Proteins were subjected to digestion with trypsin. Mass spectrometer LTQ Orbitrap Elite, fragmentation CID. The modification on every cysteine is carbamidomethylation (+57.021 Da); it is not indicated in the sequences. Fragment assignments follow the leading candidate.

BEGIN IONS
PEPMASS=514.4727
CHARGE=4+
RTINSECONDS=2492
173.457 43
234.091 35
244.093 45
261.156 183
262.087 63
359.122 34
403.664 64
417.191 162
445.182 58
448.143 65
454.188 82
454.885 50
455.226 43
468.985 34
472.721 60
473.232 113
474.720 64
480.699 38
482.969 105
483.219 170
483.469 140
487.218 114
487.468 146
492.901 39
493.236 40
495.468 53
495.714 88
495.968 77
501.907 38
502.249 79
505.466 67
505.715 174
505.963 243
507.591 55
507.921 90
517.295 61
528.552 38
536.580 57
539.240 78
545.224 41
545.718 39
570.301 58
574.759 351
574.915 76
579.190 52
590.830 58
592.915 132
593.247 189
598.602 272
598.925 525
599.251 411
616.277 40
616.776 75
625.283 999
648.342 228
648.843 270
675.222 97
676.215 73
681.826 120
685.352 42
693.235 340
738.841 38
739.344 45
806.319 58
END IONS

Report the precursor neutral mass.
Neutral mass: 2053.862 Da; formula: (m/z − 1.00728) × 4.

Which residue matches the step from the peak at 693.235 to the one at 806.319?
The observed gap, 113.084, agrees with the residue mass of leucine or isoleucine (L/I), 113.084.

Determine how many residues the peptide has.
Peptide length = 18 residues.

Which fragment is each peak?
a2+ = 234.09, y2+ = 261.16, b2+ = 262.09, y11+++ = 417.19, y12+++ = 454.89, y4-H2O+ = 455.23, y4+ = 473.23, y8++ = 474.72, y13+++ = 492.90, y13+++ 13C = 493.24, y14+++ = 536.58, y9++ = 539.24, y10++ = 574.76, b5+ = 579.19, y16+++ = 598.60, y11-H2O++ = 616.28, y11++ = 625.28, b6-H2O+ = 675.22, b6-NH3+ = 676.22, y12++ = 681.83, b6+ = 693.24, y13++ = 738.84, y13++ 13C = 739.34, b7+ = 806.32

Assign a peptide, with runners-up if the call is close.
CTADMNITAEHSNHPDNK (confidence 99%)

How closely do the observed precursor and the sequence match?
Theory gives m/z 514.4718; the error is then +1.7 ppm.